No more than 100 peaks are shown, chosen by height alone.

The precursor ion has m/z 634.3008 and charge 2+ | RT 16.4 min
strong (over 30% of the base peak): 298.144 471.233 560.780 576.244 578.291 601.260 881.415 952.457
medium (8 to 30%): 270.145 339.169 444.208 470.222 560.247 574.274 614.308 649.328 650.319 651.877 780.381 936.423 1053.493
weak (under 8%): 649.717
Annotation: 578.291: y6, 649.328: y7 +A, 780.381: y8 +M, 881.415: y9 +T, 952.457: y10 +A, 1053.493: y11 +T, 298.144: b3-H2O, 470.222: b5-H2O, 601.260: b6-H2O
Best candidate: (ac)-ATTATMATSGSAR (confidence 99%)
Modified residues: acetylation on the N-terminus
Elemental formula: C49H86N16O21S
Intensity explained: 59%
Cleavages seen: 6 of 12
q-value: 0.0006
Precursor neutral mass: 1266.587 Da
Stretches of unproven order: A1-T2, T8-R13

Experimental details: Protease: trypsin. Run on Q Exactive.